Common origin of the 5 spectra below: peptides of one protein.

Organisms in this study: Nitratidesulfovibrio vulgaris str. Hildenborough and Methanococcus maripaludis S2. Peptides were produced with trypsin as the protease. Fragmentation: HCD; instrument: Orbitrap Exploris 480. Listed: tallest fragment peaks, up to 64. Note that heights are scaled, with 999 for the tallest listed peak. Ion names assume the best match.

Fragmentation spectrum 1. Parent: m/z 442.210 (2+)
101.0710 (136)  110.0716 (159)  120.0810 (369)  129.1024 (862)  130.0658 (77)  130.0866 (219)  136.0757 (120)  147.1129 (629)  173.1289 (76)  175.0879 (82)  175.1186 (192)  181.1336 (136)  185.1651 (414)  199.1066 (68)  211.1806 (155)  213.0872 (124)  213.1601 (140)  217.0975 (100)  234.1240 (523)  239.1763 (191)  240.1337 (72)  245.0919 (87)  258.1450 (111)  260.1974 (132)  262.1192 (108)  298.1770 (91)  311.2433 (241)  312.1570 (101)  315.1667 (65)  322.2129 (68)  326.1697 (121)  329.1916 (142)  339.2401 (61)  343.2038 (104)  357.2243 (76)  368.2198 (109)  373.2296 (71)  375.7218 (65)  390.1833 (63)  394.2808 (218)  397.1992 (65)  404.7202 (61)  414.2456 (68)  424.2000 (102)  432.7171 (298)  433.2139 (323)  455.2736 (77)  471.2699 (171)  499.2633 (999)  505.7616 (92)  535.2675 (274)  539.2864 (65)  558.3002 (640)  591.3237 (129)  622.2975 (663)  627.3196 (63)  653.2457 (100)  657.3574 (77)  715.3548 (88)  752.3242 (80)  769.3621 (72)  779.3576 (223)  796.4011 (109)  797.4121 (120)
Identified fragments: 175.1186 = y1; 535.2675 = y5; 622.2975 = y6; 769.3621 = y7; 262.1192 = b2; 357.2243 = y3-CH4SO; 414.2456 = y4-CH4SO; 471.2699 = y5-CH4SO; 558.3002 = y6-CH4SO; 245.0919 = b2-NH3; 234.1240 = a2; 120.0810 = imm F
Potential peptides:
1. NFSGGM[+15.9949]VR (98%)

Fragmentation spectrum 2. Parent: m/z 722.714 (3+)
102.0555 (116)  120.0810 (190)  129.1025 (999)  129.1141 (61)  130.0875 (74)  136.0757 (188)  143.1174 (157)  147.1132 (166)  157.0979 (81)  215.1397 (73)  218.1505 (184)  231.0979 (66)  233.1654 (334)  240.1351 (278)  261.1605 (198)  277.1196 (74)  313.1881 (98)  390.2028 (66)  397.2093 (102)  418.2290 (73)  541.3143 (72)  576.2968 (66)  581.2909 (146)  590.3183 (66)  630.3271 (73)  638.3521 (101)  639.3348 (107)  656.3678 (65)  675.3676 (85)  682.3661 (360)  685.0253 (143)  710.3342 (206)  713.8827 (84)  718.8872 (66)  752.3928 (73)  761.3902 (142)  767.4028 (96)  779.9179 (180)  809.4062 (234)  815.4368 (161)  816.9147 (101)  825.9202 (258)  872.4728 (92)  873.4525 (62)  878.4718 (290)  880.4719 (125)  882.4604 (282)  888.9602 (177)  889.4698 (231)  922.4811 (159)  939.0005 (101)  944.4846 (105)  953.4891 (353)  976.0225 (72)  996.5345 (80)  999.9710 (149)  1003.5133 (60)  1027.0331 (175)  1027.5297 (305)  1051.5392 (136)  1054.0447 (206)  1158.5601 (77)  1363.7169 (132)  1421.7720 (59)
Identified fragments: 147.1132 = y1; 397.2093 = y3; 639.3348 = y5; 767.4028 = y6; 880.4719 = y7; 1421.7720 = y12; 779.9179 = y13²⁺; 815.4368 = y14²⁺; 888.9602 = y15²⁺; 953.4891 = y16²⁺; 1027.0331 = y17²⁺; 261.1605 = b2; 390.2028 = b3; 1158.5601 = b10; 129.1025 = y1-H2O; 130.0875 = y1-NH3; 638.3521 = y11-NH3²⁺; 944.4846 = y16-H2O²⁺; 233.1654 = a2; 102.0555 = imm E; 120.0810 = imm F; 136.0757 = imm Y; 889.4698 = y15²⁺ isotope; 1027.5297 = y17²⁺ isotope
Potential peptides:
1. IFEFAHENGLKIQEISYK (99%)
Likely interfering peptide: EKGVEIKTEILEGTPSKEIVEYAEAK/4 at m/z 723.39, with 218.1505 = y2; 418.2290 = y4; 581.2909 = y5; 656.3678 = b6; 710.3342 = y6; 809.4062 = y7; 1051.5392 = y9; 1363.7169 = y12

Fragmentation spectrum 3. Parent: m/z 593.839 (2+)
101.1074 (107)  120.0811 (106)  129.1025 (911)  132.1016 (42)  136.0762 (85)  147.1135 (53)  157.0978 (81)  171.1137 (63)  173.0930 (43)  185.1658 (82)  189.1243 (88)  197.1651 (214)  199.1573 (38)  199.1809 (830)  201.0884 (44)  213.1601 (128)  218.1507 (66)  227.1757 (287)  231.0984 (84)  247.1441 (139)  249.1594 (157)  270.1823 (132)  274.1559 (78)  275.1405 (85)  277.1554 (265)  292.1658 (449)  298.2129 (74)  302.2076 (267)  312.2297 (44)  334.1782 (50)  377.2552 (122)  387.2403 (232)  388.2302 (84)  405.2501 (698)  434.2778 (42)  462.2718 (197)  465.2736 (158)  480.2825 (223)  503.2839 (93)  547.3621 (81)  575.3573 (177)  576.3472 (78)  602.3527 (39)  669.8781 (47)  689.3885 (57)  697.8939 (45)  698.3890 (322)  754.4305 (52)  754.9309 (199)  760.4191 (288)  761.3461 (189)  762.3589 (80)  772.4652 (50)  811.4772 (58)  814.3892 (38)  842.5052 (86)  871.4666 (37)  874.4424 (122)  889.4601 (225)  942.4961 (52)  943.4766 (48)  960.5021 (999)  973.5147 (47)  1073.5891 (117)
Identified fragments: 147.1135 = y1; 503.2839 = y4; 602.3527 = y5; 760.4191 = y7; 889.4601 = y8; 960.5021 = y9; 1073.5891 = y10; 227.1757 = b2; 298.2129 = b3; 129.1025 = y1-H2O; 942.4961 = y9-H2O; 943.4766 = y9-NH3; 199.1809 = a2; 101.1074 = imm K
Potential peptides:
1. IIAEGTVNELK (99%)

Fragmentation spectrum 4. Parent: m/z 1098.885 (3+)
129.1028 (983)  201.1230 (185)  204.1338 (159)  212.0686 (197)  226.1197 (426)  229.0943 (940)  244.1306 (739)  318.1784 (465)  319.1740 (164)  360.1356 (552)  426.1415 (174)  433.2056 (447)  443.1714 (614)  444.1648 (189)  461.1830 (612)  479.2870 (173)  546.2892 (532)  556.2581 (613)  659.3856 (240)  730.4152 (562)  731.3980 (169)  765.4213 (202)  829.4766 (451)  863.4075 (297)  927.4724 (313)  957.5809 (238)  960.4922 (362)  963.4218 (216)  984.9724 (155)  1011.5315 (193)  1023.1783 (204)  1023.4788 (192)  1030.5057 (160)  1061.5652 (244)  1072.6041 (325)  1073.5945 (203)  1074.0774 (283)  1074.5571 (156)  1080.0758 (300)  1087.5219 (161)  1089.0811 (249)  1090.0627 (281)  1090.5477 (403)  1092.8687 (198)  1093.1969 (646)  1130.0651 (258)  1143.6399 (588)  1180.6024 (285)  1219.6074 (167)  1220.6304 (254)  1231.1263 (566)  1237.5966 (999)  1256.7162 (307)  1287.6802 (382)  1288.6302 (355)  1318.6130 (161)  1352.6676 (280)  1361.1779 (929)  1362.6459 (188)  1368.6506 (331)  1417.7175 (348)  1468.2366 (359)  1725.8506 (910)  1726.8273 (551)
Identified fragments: 204.1338 = y2; 318.1784 = y3; 433.2056 = y4; 546.2892 = y5; 730.4152 = y7; 829.4766 = y8; 957.5809 = y9; 479.2870 = y9²⁺; 1072.6041 = y10; 1143.6399 = y11; 1256.7162 = y12; 1130.0651 = y20²⁺; 1180.6024 = y21²⁺; 1231.1263 = y22²⁺; 1287.6802 = y23²⁺; 1361.1779 = y24²⁺; 1417.7175 = y25²⁺; 1468.2366 = y26²⁺; 229.0943 = b2; 360.1356 = b3; 461.1830 = b4; 963.4218 = b16²⁺; 129.1028 = y1-H2O; 1352.6676 = y24-NH3²⁺; 212.0686 = b2-NH3; 443.1714 = b4-H2O; 556.2581 = b5-H2O; 1318.6130 = b11-H2O; 1092.8687 = parent-H2O³⁺; 1093.1969 = parent-NH3³⁺; 244.1306 = int DK
Potential peptides:
1. NNMTIFLTTHYMEEAELLADKVAIIDNGK (90%)

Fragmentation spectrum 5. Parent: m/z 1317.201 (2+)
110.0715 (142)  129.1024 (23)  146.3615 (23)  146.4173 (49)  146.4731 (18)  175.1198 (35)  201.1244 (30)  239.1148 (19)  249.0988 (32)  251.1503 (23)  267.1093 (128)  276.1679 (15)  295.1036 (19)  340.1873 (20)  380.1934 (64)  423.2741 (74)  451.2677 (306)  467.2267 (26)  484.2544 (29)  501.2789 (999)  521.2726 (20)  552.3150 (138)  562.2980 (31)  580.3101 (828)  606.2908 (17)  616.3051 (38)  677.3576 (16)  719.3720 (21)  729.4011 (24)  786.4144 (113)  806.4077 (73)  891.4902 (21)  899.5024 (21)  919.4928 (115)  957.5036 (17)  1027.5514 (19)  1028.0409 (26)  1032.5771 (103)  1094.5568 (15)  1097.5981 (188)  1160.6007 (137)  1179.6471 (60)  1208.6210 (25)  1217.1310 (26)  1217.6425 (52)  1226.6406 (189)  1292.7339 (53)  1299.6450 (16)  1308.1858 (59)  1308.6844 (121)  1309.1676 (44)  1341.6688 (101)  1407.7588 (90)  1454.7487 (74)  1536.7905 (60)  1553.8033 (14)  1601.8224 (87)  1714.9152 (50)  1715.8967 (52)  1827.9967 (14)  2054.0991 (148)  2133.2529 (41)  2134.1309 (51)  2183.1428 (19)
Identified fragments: 175.1198 = y1; 276.1679 = y2; 501.2789 = y4; 616.3051 = y5; 729.4011 = y6; 786.4144 = y7; 899.5024 = y8; 1097.5981 = y10; 1226.6406 = y11; 1341.6688 = y12; 1454.7487 = y13; 1601.8224 = y14; 1714.9152 = y15; 1827.9967 = y16; 2054.0991 = y18; 1027.5514 = y18²⁺; 2183.1428 = y19; 1160.6007 = y20²⁺; 1217.1310 = y21²⁺; 201.1244 = b2; 451.2677 = b4; 580.3101 = b5; 677.3576 = b6; 806.4077 = b7; 919.4928 = b8; 1032.5771 = b9; 1179.6471 = b10; 1292.7339 = b11; 1407.7588 = b12; 1536.7905 = b13; 484.2544 = y4-NH3; 1208.6210 = y11-H2O; 719.3720 = y13-NH3²⁺; 562.2980 = b5-H2O; 423.2741 = a4; 552.3150 = a5; 1308.1858 = parent-H2O²⁺; 1308.6844 = parent-NH3²⁺; 239.1148 = int HE-CO; 249.0988 = int HE-H2O; 251.1503 = int IH; 267.1093 = int HE; 340.1873 = int PEI; 380.1934 = int IHE; 110.0715 = imm H; 1217.6425 = y21²⁺ isotope
Potential peptides:
1. SLIHEPEILFLDEPTIGLDPQTR (99%)

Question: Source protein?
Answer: ABC transporter ATP binding protein family member (MMP0167, Q6M0V1, Methanococcus maripaludis).

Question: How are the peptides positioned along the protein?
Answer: NFSGGMVR (134-141), SLIHEPEILFLDEPTIGLDPQTR (148-170), NNMTIFLTTHYMEEAELLADKVAIIDNGK (184-212), IIAEGTVNELK (213-223), IFEFAHENGLKIQEISYK (269-286).

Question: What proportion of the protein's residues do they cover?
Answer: That is 89 of 322 residues, so 28%.